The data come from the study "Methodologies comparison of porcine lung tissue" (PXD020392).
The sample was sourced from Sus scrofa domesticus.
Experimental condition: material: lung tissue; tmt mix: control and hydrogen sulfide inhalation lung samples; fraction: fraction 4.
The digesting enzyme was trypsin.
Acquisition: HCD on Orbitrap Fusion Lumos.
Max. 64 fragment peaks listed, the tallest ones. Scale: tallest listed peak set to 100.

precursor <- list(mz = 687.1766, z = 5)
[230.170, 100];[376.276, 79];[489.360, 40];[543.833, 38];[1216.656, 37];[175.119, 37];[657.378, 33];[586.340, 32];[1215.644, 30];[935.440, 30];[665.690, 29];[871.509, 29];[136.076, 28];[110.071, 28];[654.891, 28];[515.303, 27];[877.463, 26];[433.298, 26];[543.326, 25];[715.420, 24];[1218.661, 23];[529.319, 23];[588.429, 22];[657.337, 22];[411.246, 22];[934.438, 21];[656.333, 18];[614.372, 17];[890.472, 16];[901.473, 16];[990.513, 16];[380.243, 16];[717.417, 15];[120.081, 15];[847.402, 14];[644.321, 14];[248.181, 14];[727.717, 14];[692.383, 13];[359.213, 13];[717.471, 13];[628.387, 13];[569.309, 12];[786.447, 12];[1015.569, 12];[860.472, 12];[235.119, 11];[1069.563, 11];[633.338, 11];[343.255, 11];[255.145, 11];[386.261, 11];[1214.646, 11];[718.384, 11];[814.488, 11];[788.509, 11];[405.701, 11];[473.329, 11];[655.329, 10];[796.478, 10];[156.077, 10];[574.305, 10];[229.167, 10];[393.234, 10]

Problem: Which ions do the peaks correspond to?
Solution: 376.276 -> y1+ +K[+229.1629] | 489.360 -> y2+ +I | 588.429 -> y3+ +V | 717.471 -> y4+ +E | 788.509 -> y5+ +A | 386.261 -> b2+ +[+229.1629]-GV | 515.303 -> b3+ +E | 614.372 -> b4+ +V | 715.420 -> b5+ +T | 814.488 -> b6+ +V | 871.509 -> b7+ +G | 569.309 -> b9++ +HE | 633.338 -> b10++ +Q | 665.690 -> b15+++ | 727.717 -> b16+++ +W | 796.478 -> b6-H2O+ | 110.071 -> imm H | 230.170 -> cleaved tag

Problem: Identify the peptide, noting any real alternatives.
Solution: [+229.1629]-GVEVTVGHEQEEGGK[+229.1629]WPHAGTAEVIK[+229.1629]
Probability correct: 0.99

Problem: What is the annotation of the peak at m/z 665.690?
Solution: The signal at m/z 665.690 is annotated b15+++: the first 15 residues (GVEVTVGHEQEEGGK), charge 3+.

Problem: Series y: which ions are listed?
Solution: y1, y2, y3, y4 and y5.

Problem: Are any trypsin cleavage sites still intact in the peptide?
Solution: 1; cleavage was missed after K15.

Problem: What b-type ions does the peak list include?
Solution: b2, b3, b4, b5, b6, b7, b9, b10, b15 and b16.